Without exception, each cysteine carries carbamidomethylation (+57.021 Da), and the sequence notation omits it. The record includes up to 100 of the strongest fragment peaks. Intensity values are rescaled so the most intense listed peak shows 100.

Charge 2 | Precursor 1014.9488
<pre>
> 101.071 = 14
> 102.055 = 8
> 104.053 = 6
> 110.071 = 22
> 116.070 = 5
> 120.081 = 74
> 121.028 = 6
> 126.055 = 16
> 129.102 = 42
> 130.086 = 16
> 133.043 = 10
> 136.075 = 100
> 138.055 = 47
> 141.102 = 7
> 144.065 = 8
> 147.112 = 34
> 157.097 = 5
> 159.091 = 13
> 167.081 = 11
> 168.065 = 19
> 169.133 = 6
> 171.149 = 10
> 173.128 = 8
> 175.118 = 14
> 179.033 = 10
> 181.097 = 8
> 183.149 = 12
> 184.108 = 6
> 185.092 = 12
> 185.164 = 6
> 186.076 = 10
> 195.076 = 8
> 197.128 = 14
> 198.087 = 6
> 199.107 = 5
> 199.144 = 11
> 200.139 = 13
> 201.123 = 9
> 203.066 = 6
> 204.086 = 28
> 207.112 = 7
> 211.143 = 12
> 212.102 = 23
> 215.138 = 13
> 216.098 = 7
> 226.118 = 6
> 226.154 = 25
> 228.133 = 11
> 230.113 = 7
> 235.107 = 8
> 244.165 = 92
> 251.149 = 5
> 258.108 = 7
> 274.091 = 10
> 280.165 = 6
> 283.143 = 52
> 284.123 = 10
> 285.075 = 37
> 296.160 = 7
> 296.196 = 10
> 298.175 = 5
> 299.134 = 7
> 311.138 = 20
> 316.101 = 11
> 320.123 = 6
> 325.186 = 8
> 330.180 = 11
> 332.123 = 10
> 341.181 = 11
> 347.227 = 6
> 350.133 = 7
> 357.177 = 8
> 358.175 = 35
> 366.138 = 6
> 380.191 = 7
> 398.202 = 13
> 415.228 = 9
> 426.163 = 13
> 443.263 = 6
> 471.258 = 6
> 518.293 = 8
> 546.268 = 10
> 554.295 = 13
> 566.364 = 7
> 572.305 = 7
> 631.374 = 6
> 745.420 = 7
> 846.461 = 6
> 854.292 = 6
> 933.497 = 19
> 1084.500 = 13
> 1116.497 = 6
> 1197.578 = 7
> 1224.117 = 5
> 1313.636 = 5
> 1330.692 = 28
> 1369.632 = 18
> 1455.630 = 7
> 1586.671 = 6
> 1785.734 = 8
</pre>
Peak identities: 147.11 [y1] | 244.17 [y2] | 415.23 [y4] | 546.27 [y5] | 1369.63 [y14] | 311.14 [b2] | 426.16 [b3] | 854.29 [b7] | 1785.73 [b17] | 129.10 [y1-H2O] | 130.09 [y1-NH3] | 226.15 [y2-H2O] | 341.18 [y3-NH3] | 398.20 [y4-NH3] | 283.14 [a2] | 212.10 [internal ASA-H2O] | 230.11 [internal ASA] | 332.12 [internal FDS-H2O] | 350.13 [internal FDS] | 104.05 [immonium M] | 120.08 [immonium F] | 136.08 [immonium Y]
Call: YFDSFGDLSSASAIMGNPK with a sodium ion in place of a proton (+21.982 Da) (unlocalised)
Confidence: about even
Measured neutral mass: 2027.883 Da

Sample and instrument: Species of origin: Rattus norvegicus. The study defines the protein composition of scent marks deposited by female rats and compares it with voided urine and clitoral gland extracts to identify the tissue origin of scent proteins. Samples come from Brown Norway and Wistar Han laboratory females and from wild-caught females, and were analysed by label-free quantitative proteomics. The sample: method: nanoLC-MS/MS, data-dependent acquisition, label-free. Digest: trypsin.